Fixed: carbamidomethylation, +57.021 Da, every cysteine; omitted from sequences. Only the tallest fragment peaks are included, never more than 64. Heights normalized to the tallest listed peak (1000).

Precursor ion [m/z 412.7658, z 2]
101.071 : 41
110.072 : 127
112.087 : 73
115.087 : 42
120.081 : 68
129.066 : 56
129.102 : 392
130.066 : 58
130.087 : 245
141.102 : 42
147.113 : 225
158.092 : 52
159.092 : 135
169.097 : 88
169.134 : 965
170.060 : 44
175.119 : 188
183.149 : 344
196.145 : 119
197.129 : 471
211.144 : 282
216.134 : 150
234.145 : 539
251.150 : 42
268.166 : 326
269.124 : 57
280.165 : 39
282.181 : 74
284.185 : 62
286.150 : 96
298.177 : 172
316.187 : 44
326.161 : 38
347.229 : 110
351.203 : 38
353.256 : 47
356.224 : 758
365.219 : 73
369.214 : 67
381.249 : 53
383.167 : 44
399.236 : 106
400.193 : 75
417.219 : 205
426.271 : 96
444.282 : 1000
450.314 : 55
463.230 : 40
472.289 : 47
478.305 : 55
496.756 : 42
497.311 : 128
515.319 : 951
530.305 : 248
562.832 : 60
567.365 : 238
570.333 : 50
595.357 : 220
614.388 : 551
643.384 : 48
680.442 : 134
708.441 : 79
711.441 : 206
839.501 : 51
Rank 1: PLVAPISK 90%; alternatively LPVAPISK 10%
These differ by one swap of neighbours.
PTMs: none | Molecular formula: C39H69N9O10 | Mass error: +0.4 ppm | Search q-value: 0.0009 | Order not shown by the fragments: P1-L2
What each peak is for the leading candidate: 444.282: y(4) | 515.319: y(5) | 614.388: y(6) | 234.145: y(2) | 129.102: y(1)-H2O | 183.149: a(2) | 268.166: int. VAP | 211.144: b(2) | 130.087: y(1)-NH3 | 147.113: y(1) | 298.177: int. PIS | 216.134: y(2)-H2O | 497.311: y(5)-H2O | 347.229: y(3) | 426.271: y(4)-H2O | 169.097: int. AP | 282.181: int. API | 369.214: int. APIS | 478.305: b(5) | 381.249: b(4) | 353.256: a(4) | 141.102: int. AP-CO | 280.165: int. PIS-H2O

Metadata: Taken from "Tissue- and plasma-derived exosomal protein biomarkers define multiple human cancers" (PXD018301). The study's record names Homo sapiens and Mus musculus. The study profiles the proteome of exosomes and exomeres from cancer cell lines, tissue explants, plasma and other bodily fluids to find pan-exosome markers and cancer-specific exosomal protein biomarkers. enzyme=trypsin. Peptides were fragmented with HCD.